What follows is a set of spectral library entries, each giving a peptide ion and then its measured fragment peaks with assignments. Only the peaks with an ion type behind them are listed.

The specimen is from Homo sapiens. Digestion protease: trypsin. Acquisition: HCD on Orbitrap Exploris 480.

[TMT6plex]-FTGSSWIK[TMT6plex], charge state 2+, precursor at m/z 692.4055
1008.548	134 b7
1007.567	147 y7
906.521	86 y6
895.444	142 b6
877.449	47 b6-H2O
867.461	90 a6
762.472	61 y4
709.372	139 b5
683.401	53 parent-H2O²⁺
681.379	34 a5
675.440	76 y3
622.343	77 b4
604.328	29 b4-H2O
594.347	32 a4
535.308	49 b3
489.359	154 y2
478.288	49 b2
450.291	28 a2
376.276	537 y1
349.244	105 a1
230.170	999 cleaved tag
159.092	46 Imm-W
120.081	321 Imm-F
How sure: high

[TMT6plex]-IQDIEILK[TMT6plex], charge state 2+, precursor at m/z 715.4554
1087.648	76 y7
1054.625	68 b7
941.551	254 b6
844.568	140 y5
828.465	303 b5
731.489	127 y4
699.425	153 b4
602.443	135 y3
586.338	470 b3
489.358	195 y2
471.313	74 b2
376.277	496 y1
343.254	252 b1
315.260	146 a1
230.170	999 cleaved tag
How sure: high

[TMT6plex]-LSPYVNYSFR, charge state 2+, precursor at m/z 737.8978
1132.543	200 y9
1045.511	193 y8
903.514	148 b6
789.469	103 b5
690.404	215 b4
686.329	54 y5
430.287	313 b2
402.292	111 a2
343.253	205 b1
315.260	146 a1
305.162	65 y2-NH3
230.170	999 cleaved tag
175.119	323 y1
158.093	63 y1-NH3
136.076	245 Imm-Y
120.081	277 Imm-F
How sure: high

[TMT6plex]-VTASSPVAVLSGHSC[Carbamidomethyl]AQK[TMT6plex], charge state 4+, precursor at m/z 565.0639
1103.554	136 y8
1016.504	72 y7
959.494	70 y6
942.548	149 b8
871.505	132 b7
822.433	700 y5
743.408	71 y12²⁺
735.400	408 y4
693.871	206 y11²⁺
675.387	991 b5
657.377	999 b5-H2O
647.390	197 a5
608.816	263 y9²⁺
599.814	114 y9-H2O²⁺
588.355	428 b4
575.372	248 y3
570.343	268 b4-H2O
552.275	249 y8²⁺
543.275	88 y8-H2O²⁺
508.762	143 y7²⁺
504.335	241 y2
501.324	281 b3
487.311	74 y2-NH3
480.250	175 y6²⁺
430.287	143 b2
376.276	639 y1
369.152	70 int(SGHS)
329.239	131 b1
282.119	127 int(SGH)
268.164	151 int(PVA)
230.170	601 cleaved tag
197.128	143 int(PV)
195.088	134 int(GH)
171.113	133 int(VA)
169.133	351 int(PV-CO)
143.118	139 int(VA-CO)
110.071	492 Imm-H
How sure: high

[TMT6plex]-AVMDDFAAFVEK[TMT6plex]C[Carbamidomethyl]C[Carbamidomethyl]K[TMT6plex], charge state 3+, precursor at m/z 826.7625
1182.634	99 y5
1053.591	78 y4
1050.518	132 b8
979.483	77 b7
908.445	123 b6
859.453	53 y10²⁺
761.372	479 b5
696.340	138 y3
646.340	186 b4
536.314	72 y2
527.310	57 y4²⁺
400.276	205 b2
376.275	280 y1
372.281	118 a2
301.207	404 b1
273.213	129 a1
230.170	999 cleaved tag
120.081	422 Imm-F
How sure: high